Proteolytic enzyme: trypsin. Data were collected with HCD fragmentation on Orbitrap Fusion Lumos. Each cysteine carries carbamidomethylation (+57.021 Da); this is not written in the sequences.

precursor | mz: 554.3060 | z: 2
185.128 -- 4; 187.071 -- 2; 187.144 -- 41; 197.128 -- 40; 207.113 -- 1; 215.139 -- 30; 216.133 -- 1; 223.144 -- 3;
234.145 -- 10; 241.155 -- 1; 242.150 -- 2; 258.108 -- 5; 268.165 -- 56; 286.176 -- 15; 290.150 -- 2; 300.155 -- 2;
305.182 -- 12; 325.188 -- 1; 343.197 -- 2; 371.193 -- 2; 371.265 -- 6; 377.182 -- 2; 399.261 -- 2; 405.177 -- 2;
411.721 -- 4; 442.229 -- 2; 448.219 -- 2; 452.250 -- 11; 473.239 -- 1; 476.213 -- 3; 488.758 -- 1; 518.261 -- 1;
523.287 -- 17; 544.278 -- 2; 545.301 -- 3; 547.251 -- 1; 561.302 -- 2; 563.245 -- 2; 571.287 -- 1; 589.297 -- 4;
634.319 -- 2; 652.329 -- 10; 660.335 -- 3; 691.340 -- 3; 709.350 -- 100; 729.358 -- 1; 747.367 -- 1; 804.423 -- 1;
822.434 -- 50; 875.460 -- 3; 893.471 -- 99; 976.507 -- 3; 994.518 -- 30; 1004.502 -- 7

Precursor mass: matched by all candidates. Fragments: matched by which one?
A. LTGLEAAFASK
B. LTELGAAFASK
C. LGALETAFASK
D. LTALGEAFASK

Candidate D. Compare the matched b and y ions: 7 for A, 7 for B, 6 for C and 13 for D.

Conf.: very high
Identified fragments: 185.128 is internal AL; 187.071 is internal GE; 187.144 is a2; 197.128 is b2-18; 215.139 is b2; 216.133 is y2-18; 234.145 is y2; 242.150 is internal ALG; 258.108 is internal GEA; 268.165 is b3-18; 286.176 is b3; 290.150 is internal AFA; 300.155 is internal LGE; 305.182 is y3; 343.197 is internal TALG; 371.193 is internal ALGE; 371.265 is a4; 377.182 is internal AFAS; 399.261 is b4; 405.177 is internal GEAF; 411.721 is y8(2+); 452.250 is y4; 488.758 is y10-18(2+); 523.287 is y5; 545.301 is parent-18(2+); 634.319 is y6-18; 652.329 is y6; 691.340 is y7-18; 709.350 is y7; 804.423 is y8-18; 822.434 is y8; 875.460 is y9-18; 893.471 is y9; 976.507 is y10-18; 994.518 is y10